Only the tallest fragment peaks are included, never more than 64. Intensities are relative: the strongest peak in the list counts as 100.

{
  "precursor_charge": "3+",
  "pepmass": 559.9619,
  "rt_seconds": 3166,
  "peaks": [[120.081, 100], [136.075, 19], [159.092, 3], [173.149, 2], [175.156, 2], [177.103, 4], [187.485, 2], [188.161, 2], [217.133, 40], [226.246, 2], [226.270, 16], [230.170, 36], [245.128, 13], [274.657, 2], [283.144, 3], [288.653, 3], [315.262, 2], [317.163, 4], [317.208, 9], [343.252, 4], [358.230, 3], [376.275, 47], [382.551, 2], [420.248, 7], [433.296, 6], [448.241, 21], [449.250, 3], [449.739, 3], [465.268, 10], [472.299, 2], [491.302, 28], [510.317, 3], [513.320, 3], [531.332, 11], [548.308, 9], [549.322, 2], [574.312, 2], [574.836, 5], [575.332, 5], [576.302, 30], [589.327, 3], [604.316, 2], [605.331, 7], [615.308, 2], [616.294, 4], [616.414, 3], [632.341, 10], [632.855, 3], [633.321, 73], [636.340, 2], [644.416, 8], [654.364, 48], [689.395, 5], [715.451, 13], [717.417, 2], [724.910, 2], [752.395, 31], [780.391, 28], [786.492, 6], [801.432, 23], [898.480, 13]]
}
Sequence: [TMT6plex]-SMQGFPFYDK[TMT6plex] (confidence 99%)
Formula: C73[13C]8H118N14[15N]2O20S | Precursor error: +0.0 ppm | Bond coverage: 8 of 9 | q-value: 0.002 | From protein: U1 small nuclear ribonucleoprotein A (SNRPA, P09012) | Position in protein: 71-80 | Precursor neutral mass: 1676.864 Da | Residues whose order the peaks leave open: S1-M2
Annotation: 120.081 (F immonium), 136.075 (Y immonium), 217.133 (FP-CO internal), 230.170 (cleaved tag), 245.128 (FP internal), 376.275 (y1), 420.248 (a2), 448.241 (b2), 491.302 (y2), 548.308 (a3), 576.302 (b3), 605.331 (a4), 615.308 (b4-H2O), 616.294 (b4-NH3), 633.321 (b4), 654.364 (y3), 752.395 (a5), 780.391 (b5), 801.432 (y4), 898.480 (y5)

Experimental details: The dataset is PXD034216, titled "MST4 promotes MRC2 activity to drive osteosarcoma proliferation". Taxonomy: Homo sapiens. Proteolysis: trypsin. The spectra come from Orbitrap Fusion, and fragmentation was by HCD.